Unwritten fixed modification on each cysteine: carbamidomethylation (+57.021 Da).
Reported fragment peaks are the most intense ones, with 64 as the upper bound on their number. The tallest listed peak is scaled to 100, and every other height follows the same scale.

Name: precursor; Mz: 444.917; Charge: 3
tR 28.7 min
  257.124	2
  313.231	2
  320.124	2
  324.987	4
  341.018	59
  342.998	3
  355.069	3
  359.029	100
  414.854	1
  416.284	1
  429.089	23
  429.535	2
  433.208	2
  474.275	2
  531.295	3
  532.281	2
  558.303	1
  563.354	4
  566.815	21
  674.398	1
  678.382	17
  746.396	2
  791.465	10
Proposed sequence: SIANALGEVFRR (strong, 90%)
PTMs: none | Formula: C58H97N19O17 | Explained intensity: 11% | Cleavages seen: 3 of 11 | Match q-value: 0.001 | Protein: Vegetative protein (MXAN_7355, Q1CVW0) | Species: Myxococcus xanthus | Order not shown by the fragments: S1-I2, A5-R12
Explained peaks: y(8) 2+ at 474.275, y(9) 2+ at 531.295, y(10)-NH3 2+ at 558.303, y(10) 2+ at 566.815, y(6)-NH3 at 746.396

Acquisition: Sample origin: Myxococcus xanthus DK 1622. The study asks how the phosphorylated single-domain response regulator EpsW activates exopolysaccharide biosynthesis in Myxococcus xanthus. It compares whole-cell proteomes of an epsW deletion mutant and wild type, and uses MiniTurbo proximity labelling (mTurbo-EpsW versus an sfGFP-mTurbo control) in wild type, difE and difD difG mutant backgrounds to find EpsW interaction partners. Conditions of this sample: strain: DK1622 background; material: cells. Proteolysis was carried out with trypsin. Note that the data were acquired on Orbitrap Exploris 480 with HCD fragmentation.